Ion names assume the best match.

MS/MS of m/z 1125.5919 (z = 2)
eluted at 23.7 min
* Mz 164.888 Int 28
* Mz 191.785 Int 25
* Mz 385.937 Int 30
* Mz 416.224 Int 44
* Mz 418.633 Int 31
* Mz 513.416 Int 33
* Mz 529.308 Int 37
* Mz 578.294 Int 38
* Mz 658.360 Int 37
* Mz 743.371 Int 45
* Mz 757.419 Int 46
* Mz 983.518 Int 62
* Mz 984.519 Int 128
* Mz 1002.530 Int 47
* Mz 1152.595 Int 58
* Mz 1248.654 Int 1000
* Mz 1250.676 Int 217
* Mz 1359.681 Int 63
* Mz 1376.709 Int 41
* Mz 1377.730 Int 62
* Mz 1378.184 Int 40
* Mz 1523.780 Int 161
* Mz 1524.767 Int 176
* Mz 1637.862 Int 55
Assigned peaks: y12 (1248.654); y14 (1523.780); b9-18 (984.519); y13-17 (1359.681); y9 (983.518); b9 (1002.530); y7 (757.419); y4 (416.224); y13 (1376.709); y5 (529.308)
Peptide candidates: {"LGLN[+0.9840]SQLFQPPAPEVELGPSR": "possible", "LGLNSQ[+0.9840]LFQPPAPEVELGPSR": "unlikely", "LGLNSQLFQ[+0.9840]PPAPEVELGPSR": "unlikely"}
Observed mass: 2249.169 Da

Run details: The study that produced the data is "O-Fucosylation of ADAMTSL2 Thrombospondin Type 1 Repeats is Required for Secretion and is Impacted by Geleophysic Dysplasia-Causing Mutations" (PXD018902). Origin (species): Mus musculus. Conditions of this sample: strain: HEK293T (expression host); material: purified recombinant ADAMTSL2-Myc-6xHis protein. The proteins were cleaved with trypsin. Which instrument and fragmentation? Q Exactive and HCD.